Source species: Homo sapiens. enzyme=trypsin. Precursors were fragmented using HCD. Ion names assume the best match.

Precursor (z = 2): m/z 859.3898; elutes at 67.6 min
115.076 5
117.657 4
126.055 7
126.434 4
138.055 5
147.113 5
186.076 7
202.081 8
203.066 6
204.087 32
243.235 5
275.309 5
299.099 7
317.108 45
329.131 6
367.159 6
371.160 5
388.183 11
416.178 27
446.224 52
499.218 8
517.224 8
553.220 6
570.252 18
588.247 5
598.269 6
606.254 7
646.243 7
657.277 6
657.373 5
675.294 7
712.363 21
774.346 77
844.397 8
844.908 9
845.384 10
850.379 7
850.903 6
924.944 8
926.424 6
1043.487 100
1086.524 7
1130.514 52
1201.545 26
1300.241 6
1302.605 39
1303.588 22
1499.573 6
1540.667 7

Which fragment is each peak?
147.113 (y(1)) | 446.224 (y(4)) | 606.254 (y(5)) | 774.346 (y(7)) | 845.384 (y(8)) | 1043.487 (y(10)) | 1130.514 (y(11)) | 1201.545 (y(12)) | 1302.605 (y(13)) | 203.066 (b(2)) | 317.108 (b(3)) | 416.178 (b(4)) | 517.224 (b(5)) | 675.294 (b(7)) | 588.247 (y(5)-H2O) | 299.099 (b(3)-H2O) | 499.218 (b(5)-H2O) | 570.252 (b(6)-H2O) | 657.277 (b(7)-H2O) | 926.424 (b(10)-H2O) | 388.183 (a(4)) | 850.379 (precursor-H2O^2) | 202.081 (internal-SN) | 598.269 (internal-PTAPAC(+57.02))

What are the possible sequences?
DSNVTASPTAPAC(+57.02)PSDK
Est. probability: 99%
Competing matches: n/a

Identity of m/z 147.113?
m/z 147.113, ion y(1), the last residue (K), charge 1+.

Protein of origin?
TNFAIP3-interacting protein 1 (TNIP1, Q15025), residues 93 to 109.

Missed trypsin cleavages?
Missed sites: 0.

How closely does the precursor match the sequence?
Since the calculated m/z is 859.3885, the error works out to +1.5 ppm.